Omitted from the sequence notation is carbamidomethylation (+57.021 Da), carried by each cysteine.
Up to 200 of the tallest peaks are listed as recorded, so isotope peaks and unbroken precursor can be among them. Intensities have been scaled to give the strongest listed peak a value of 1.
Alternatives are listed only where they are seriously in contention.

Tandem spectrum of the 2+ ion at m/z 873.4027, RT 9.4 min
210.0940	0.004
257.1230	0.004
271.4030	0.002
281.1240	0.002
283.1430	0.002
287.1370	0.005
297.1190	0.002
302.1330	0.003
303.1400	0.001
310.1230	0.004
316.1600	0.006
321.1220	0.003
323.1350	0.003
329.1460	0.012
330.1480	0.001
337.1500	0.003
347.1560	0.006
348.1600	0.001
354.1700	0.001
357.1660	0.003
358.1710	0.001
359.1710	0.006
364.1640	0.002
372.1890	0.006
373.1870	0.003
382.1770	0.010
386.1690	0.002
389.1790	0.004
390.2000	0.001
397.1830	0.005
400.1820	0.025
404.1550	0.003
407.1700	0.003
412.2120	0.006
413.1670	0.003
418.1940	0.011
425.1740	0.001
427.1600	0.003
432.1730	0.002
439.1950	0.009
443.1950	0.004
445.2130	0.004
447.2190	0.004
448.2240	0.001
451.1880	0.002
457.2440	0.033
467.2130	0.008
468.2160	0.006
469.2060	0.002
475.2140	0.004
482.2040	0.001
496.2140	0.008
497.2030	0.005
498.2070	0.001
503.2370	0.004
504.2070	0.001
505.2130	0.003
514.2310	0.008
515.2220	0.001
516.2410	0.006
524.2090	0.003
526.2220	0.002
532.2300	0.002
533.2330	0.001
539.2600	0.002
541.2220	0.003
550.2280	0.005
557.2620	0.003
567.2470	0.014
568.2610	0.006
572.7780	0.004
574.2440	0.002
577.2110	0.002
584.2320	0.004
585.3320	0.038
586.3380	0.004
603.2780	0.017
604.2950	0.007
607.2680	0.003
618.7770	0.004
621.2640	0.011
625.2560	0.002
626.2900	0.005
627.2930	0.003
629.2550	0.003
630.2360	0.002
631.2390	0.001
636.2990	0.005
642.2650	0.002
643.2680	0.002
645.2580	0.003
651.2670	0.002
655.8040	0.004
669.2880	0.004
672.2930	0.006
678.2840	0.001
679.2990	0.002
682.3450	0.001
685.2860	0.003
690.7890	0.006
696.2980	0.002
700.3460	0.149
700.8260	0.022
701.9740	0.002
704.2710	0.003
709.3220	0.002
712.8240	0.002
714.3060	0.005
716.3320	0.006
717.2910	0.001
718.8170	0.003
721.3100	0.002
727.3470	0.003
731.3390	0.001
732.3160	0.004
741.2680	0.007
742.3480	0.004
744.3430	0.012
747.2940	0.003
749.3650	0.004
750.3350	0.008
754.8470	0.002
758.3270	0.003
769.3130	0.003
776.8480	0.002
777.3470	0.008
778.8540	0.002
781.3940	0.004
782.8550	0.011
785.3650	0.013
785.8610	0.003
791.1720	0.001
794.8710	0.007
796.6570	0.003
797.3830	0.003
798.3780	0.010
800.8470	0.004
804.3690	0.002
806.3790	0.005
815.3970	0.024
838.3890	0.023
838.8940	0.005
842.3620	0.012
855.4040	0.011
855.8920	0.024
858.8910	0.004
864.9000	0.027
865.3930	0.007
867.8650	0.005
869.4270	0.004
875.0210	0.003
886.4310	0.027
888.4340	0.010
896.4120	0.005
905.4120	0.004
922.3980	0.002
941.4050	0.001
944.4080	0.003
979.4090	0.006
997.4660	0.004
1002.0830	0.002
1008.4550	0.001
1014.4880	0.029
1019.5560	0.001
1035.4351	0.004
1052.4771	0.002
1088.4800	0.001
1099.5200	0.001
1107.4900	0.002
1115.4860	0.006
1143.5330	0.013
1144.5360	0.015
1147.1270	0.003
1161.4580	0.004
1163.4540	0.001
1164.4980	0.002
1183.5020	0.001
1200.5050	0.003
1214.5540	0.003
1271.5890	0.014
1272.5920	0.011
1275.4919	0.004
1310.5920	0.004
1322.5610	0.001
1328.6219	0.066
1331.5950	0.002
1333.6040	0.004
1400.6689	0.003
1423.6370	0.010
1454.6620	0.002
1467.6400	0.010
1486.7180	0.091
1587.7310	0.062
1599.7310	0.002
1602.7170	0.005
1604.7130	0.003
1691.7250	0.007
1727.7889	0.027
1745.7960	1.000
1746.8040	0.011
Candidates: {"ASTSAGGAEQADDKYFK": "secure, 99%"}
Molecular formula: C74H112N20O29 | Precursor mass error: +0.3 ppm | Explained intensity: 63% | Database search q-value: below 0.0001 | From protein: Paternally-expressed gene 3 protein (Peg3, Q3URU2) | Location: 1532-1548 | Protein's organism: Mus musculus | Residues whose order the peaks leave open: A1-S2, T3-S4, Y15-K17
Ions assigned: {"257.1230": "int AGGA", "329.1460": "b4-H2O", "330.1480": "b4-H2O+i", "347.1560": "b4", "348.1600": "b4+i", "386.1690": "int GAEQ", "390.2000": "a5", "400.1820": "b5-H2O", "418.1940": "b5", "447.2190": "a6", "448.2240": "a6+i", "457.2440": "y3", "475.2140": "b6", "514.2310": "b7-H2O", "532.2300": "b7", "533.2330": "b7+i", "585.3320": "y4", "586.3380": "y4+i", "603.2780": "b8", "636.2990": "y11^2", "655.8040": "y12-H2O^2", "714.3060": "b9-H2O", "732.3160": "b9", "785.3650": "y15-H2O^2", "785.8610": "y15-H2O^2+i", "797.3830": "y6-H2O", "798.3780": "y6-NH3", "815.3970": "y6", "842.3620": "b10-H2O", "864.9000": "parent-NH3^2", "886.4310": "y7", "997.4660": "y8-NH3", "1014.4880": "y8", "1143.5330": "y9", "1144.5360": "y9+i", "1161.4580": "b13", "1214.5540": "y10", "1271.5890": "y11", "1272.5920": "y11+i", "1310.5920": "y12-H2O", "1328.6219": "y12", "1587.7310": "y15", "1745.7960": "parent", "1746.8040": "parent+i"}

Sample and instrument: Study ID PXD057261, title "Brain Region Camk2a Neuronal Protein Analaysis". Sample species: Mus musculus. The sample: extract: BONCAT-labelled protein enrichment (DBCO beads). Cleaved with trypsin. The data come from timsTOF Pro.